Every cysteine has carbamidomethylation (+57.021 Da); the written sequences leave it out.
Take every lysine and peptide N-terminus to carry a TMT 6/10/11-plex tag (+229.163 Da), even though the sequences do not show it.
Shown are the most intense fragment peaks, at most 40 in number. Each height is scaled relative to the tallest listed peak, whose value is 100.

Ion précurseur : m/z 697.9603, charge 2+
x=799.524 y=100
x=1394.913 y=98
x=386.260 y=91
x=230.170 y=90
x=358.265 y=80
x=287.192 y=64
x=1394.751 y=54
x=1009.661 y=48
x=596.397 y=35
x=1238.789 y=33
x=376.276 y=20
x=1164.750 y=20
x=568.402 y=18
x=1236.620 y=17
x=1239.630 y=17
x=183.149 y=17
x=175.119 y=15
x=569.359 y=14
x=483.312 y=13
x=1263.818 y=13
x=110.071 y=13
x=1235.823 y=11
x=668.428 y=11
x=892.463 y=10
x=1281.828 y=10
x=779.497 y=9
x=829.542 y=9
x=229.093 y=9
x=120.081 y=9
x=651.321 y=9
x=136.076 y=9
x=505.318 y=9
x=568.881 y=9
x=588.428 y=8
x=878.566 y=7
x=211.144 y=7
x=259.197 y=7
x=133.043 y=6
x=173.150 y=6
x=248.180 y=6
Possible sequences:
#1 GVPIPNKVI (confident)
Mods: only the fixed ones; Theoretical neutral mass: 1393.9063 Da; Mass error: -0.2 ppm; Matched intensity: 74%; Backbone bonds with an ion: 7 of 8; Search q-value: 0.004; Protein's organism: Homo sapiens; Precursor neutral mass: 1393.906 Da
Explained peaks: 588.428 (y3), 799.524 (y5), 1009.661 (y7), 287.192 (b1), 386.260 (b2), 483.312 (b3), 596.397 (b4), 1164.750 (b7), 1263.818 (b8), 259.197 (a1), 358.265 (a2), 568.402 (a4), 1235.823 (a8), 1394.913 (p), 183.149 (int PI-CO), 211.144 (int PI), 569.359 (int PNK), 668.428 (int PNKV), 779.497 (int PIPNK), 878.566 (int PIPNKV), 230.170 (tag ion)

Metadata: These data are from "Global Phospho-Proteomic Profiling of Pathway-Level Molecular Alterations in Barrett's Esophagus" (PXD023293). This sample is of Homo sapiens origin. The sample was digested using trypsin. MS used: Q Exactive HF-X. The software merged each recognised isotope cluster into one peak at charge 1.